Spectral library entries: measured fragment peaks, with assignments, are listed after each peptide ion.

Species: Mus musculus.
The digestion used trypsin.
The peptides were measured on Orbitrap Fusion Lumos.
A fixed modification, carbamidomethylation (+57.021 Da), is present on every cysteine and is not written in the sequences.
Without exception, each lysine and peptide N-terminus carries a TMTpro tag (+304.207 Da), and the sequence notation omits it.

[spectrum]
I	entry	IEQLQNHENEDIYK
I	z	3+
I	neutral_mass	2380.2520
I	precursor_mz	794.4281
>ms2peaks
101.071		11 imm(Q)
110.072		100 imm(H)
173.151		5
207.089		5
224.115		7 int(NH-CO)
230.171		29
233.181		5
235.084		7
242.151		4 int(QL)
252.110		10 int(NH)
267.109		10 int(HE)
296.205		4
305.216		18 whole tag
338.205		5
363.143		8 int(NHE-H2O)
381.155		9 int(NHE)
385.221		5
388.289		7
390.308		10 a1
418.302		32 b1
451.322		45 y1
459.264		4
547.344		38 b2
561.818		15
570.333		11
584.330		11 b7++
614.387		48 y2
625.224		8
626.341		4
635.357		5
647.410		9 a3
648.850		16 b8++
675.403		70 b3
697.358		4 b9-NH3++
697.862		5 b9-NH3++ iso1
705.872		8 b9++
727.468		24 y3
760.496		10 a4
770.899		5
788.486		41 b4
789.499		14
805.509		6
819.396		13 b11-NH3++
827.904		16 b11++
842.496		18 y4
876.456		4
888.546		5 a5
916.546		31 b5
933.572		5
971.539		7 y5
972.554		5
985.555		4
1002.595		6 a6
1012.537		4
1013.542		5
1030.591		34 b6
1085.578		12 y6
1096.541		4
1113.566		5
1114.086		5
1196.602		7
1214.629		6 y7
1432.711		4
1500.679		4
Confidence: very high, 99%

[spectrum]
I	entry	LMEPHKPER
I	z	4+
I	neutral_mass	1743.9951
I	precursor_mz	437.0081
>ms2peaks
100.113		6
102.055		39 imm(E)
104.053		40 imm(M)
110.072		54 imm(H)
116.072		4
120.070		4
120.081		4
151.097		4
156.077		12
158.093		5 y1-NH3
166.061		13
175.120		45 y1
199.109		5 int(EP-CO)
207.125		11 int(PH-CO)
227.104		7 int(EP)
230.171		10
235.121		24 int(PH)
235.189		5
261.094		4 int(ME)
271.691		5
285.690		4
304.165		4 y2
305.215		54 whole tag
310.211		5
324.200		9 y5+++
334.215		5
356.551		6 y6+++
384.189		11 y3-NH3
388.290		28
390.304		24 a1
401.216		65 y3
417.259		37 y4++
417.767		8
418.300		100 b1
434.263		5
451.321		9
461.304		6
485.793		29 y5++
521.348		7 a2
522.360		9
534.320		35 y6++
535.304		4
548.337		4
549.341		48 b2
570.374		4 int(HK)
589.839		5 y7-H2O++
650.387		14 a3
660.379		4 b3-H2O
664.363		6 y8++
672.381		4
677.395		12
678.387		62 b3
775.437		5 b4
814.466		8
815.471		11
816.467		13
895.497		4
906.496		4
911.510		14
912.511		21
913.512		22
1023.548		5
1172.600		5
1173.623		4
Confidence: very high, 99%